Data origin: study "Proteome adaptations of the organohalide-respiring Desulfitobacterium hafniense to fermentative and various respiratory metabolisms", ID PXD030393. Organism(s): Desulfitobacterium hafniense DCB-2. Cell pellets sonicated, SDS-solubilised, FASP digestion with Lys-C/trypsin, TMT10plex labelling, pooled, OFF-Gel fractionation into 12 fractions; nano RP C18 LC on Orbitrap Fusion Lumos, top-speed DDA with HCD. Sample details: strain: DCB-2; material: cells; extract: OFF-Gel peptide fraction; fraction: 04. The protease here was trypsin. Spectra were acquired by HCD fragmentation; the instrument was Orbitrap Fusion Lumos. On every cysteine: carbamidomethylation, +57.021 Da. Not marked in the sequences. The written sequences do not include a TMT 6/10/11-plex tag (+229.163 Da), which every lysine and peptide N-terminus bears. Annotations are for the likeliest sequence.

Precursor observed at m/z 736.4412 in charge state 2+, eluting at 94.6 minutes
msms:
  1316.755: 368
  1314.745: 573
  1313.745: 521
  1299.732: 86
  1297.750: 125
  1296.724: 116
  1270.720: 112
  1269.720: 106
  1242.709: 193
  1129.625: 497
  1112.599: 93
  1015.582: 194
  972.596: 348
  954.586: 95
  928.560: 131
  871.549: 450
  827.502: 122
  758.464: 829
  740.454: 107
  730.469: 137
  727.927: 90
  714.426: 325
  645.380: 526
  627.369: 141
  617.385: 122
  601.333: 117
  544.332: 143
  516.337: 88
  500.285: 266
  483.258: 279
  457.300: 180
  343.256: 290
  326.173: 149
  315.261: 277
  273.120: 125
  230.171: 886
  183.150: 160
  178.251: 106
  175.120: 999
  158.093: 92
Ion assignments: y1 at 175.12 | y4 at 500.29 | y5 at 601.33 | y7 at 827.50 | y9 at 1015.58 | y10 at 1129.63 | b1 at 343.26 | b2 at 457.30 | b3 at 544.33 | b4 at 645.38 | b5 at 758.46 | b6 at 871.55 | b7 at 972.60 | y1-NH3 at 158.09 | y2-NH3 at 273.12 | y4-NH3 at 483.26 | y10-NH3 at 1112.60 | b4-H2O at 627.37 | b5-H2O at 740.45 | b7-H2O at 954.59 | a1 at 315.26 | a3 at 516.34 | a4 at 617.39 | a5 at 730.47 | p-NH3^2 at 727.93 | internal-PLD at 326.17 | whole tag at 230.17
Rank 1: LNSTLITPLDR
Est. probability: 99%
Molecular formula: C62[13C]4H115N16[15N]O20
Theoretical neutral mass: 1470.8609 Da
Precursor mass error: +4.7 ppm
Share of listed intensity explained: 72%
Observed mass: 1470.868 Da
Order not shown by the fragments: P8-D10